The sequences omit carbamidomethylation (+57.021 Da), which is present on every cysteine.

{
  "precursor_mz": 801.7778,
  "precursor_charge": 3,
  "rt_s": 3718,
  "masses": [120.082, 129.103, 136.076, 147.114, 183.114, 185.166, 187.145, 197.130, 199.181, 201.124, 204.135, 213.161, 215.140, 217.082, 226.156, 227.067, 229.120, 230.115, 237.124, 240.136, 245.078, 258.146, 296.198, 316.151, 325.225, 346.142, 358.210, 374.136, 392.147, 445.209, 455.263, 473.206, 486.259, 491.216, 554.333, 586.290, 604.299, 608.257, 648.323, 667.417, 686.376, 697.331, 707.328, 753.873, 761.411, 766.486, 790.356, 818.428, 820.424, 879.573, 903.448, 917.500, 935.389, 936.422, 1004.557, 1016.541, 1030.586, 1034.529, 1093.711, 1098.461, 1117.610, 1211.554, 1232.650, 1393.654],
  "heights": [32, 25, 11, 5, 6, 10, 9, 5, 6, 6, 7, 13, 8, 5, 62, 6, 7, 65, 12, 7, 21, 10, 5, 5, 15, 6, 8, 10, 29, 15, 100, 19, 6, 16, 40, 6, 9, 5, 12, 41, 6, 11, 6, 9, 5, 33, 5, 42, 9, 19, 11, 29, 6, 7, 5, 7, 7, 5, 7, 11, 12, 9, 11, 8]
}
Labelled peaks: 230.115 -> y(2) +PN, 358.210 -> y(3) +K, 455.263 -> y(4) +P, 554.333 -> y(5) +V, 667.417 -> y(6) +I, 766.486 -> y(7) +V, 879.573 -> y(8) +L, 1093.711 -> y(10) +TL, 245.078 -> b(2) +ED, 392.147 -> b(3) +F, 491.216 -> b(4) +V, 604.299 -> b(5) +L, 1098.461 -> b(9), 1211.554 -> b(10) +L, 227.067 -> b(2)-H2O, 374.136 -> b(3)-H2O, 473.206 -> b(4)-H2O, 586.290 -> b(5)-H2O, 1393.654 -> b(12)-H2O, 217.082 -> a(2), 183.114 -> internal-VT-H2O, 185.166 -> internal-VL-CO, 187.145 -> internal-TL-CO, 197.130 -> internal-VP, 201.124 -> internal-VT, 213.161 -> internal-VL, 215.140 -> internal-TL, 226.156 -> internal-PK, 229.120 -> internal-LD, 316.151 -> internal-LDS, 325.225 -> internal-VPK, 120.082 -> imm. F, 136.076 -> imm. Y
Matches:
1. EDFVLDSEYLVTLLVIVPKPN - 99%
Modifications: none; Formula: C113H179N23O34; Calculated monoisotopic mass: 2402.2985 Da; Error: +5.4 ppm; Cleavages seen: 14 of 20; Source protein: V-type proton ATPase subunit C 2 (ATP6V1C2, Q8NEY4); Protein positions: 172-192; Organism: Homo sapiens; Precursor neutral mass: 2402.312 Da; Order not fixed by the main ion series: E1-D2, D6-Y9, T12-L13, P20-N21

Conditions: In terms of species, the sample is from Homo sapiens. Which fragmentation method? HCD.